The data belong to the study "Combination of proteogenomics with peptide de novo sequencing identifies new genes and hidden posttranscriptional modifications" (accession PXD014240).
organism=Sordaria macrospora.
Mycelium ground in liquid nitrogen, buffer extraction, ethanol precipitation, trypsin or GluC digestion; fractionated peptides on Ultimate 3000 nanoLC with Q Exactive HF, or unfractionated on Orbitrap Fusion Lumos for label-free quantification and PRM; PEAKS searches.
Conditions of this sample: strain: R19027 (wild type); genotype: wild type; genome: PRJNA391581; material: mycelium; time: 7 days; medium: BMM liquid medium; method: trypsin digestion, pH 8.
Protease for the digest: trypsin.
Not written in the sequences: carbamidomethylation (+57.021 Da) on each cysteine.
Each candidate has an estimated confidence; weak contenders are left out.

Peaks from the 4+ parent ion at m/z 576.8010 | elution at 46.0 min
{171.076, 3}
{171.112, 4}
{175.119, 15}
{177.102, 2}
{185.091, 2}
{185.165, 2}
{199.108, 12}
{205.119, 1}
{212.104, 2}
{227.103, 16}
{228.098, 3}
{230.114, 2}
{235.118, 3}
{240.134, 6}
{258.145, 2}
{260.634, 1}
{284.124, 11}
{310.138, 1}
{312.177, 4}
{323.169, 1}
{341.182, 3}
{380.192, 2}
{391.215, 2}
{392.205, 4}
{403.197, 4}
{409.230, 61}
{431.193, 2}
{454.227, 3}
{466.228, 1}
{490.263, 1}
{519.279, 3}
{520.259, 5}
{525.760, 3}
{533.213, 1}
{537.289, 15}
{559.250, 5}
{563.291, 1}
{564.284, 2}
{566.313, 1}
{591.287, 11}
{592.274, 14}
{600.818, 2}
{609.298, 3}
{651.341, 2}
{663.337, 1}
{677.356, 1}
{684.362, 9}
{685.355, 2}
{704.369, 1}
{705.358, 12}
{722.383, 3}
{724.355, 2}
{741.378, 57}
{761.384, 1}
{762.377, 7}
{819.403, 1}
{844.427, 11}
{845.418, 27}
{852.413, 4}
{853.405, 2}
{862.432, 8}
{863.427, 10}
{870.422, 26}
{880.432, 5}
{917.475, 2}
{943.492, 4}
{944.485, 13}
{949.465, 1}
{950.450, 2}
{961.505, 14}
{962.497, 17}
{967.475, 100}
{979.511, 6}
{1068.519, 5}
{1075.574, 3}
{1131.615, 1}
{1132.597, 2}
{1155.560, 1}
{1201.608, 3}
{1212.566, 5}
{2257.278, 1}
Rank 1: QTLEHIGTVIGSTPEGFQPHR
Certainty: 0.99
Could also be: none in contention
Mods: none | Mass error: +3.9 ppm | Stretches of unproven order: Q1-T2, L3-H5, G7-V9
Peak annotations:
internal-IG	171.11
y_1	175.12
internal-TP	199.11
y_3++	205.12
b_2-H2O	212.10
internal-PE	227.10
b_2	230.11
internal-PH	235.12
internal-GTV-H2O	240.13
internal-GTV	258.15
y_4-NH3++	260.63
internal-PEG	284.12
y_2	312.18
internal-LEH	380.19
y_3-NH3	392.21
y_3	409.23
internal-PEGF	431.19
b_4-H2O	454.23
b_9++	490.26
y_4-H2O	519.28
y_4-NH3	520.26
y_9-H2O++	525.76
y_4	537.29
internal-PEGFQ	559.25
b_11-H2O++	566.31
b_5-H2O	591.29
b_5-NH3	592.27
b_5	609.30
y_12++	663.34
y_5	684.36
b_6-H2O	704.37
b_6-NH3	705.36
b_6	722.38
y_6-NH3	724.36
y_6	741.38
b_7-NH3	762.38
y_7-H2O	852.41
b_8-H2O	862.43
b_8-NH3	863.43
y_7	870.42
y_8-H2O	949.47
y_8-NH3	950.45
b_9-H2O	961.51
b_9-NH3	962.50
y_8	967.48
b_9	979.51
y_9	1068.52
b_10-NH3	1075.57
b_11-H2O	1131.62
b_11-NH3	1132.60
y_10	1155.56
y_11	1212.57